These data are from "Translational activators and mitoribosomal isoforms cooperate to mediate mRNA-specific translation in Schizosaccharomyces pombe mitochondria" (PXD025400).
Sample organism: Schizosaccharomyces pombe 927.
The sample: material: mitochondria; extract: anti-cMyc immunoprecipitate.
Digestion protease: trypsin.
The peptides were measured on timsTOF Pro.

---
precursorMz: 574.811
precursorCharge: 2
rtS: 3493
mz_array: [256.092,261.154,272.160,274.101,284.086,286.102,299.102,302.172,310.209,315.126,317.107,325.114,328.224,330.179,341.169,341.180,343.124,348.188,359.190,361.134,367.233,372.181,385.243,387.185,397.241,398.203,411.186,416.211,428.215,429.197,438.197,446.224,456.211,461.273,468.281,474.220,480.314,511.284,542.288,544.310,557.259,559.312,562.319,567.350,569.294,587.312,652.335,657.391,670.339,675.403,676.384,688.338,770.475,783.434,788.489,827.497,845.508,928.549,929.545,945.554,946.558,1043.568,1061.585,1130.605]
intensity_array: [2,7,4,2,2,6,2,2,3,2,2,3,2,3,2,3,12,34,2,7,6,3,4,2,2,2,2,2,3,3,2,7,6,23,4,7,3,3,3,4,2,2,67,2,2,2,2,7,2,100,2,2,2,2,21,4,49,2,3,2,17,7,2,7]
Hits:
1. SDTGLLTISGGK [99%]
Formula: C48H85N13O19; Calculated mass: 1147.6085 Da; Backbone bonds with an ion: 9 of 11; From protein: Glycerol-3-phosphate dehydrogenase, mitochondrial (gut2, O14400)
What each peak is: [(256.092, "int. DTG-H2O"), (261.154, "y(3)+"), (272.160, "int. TGL"), (274.101, "int. DTG"), (286.102, "b(3)-H2O+"), (302.172, "int. TIS"), (328.224, "int. LLT"), (330.179, "y(4)-H2O+"), (343.124, "b(4)-H2O+"), (348.188, "y(4)+"), (359.190, "int. TISG"), (361.134, "b(4)+"), (385.243, "int. TGLL"), (387.185, "int. DTGL"), (446.224, "a(5)+"), (456.211, "b(5)-H2O+"), (461.273, "y(5)+"), (474.220, "b(5)+"), (544.310, "y(6)-H2O+"), (559.312, "a(6)+"), (562.319, "y(6)+"), (569.294, "b(6)-H2O+"), (587.312, "b(6)+"), (657.391, "y(7)-H2O+"), (670.339, "b(7)-H2O+"), (675.403, "y(7)+"), (770.475, "y(8)-H2O+"), (783.434, "b(8)-H2O+"), (788.489, "y(8)+"), (827.497, "y(9)-H2O+"), (845.508, "y(9)+"), (928.549, "y(10)-H2O+"), (946.558, "y(10)+"), (1043.568, "y(11)-H2O+"), (1061.585, "y(11)+")]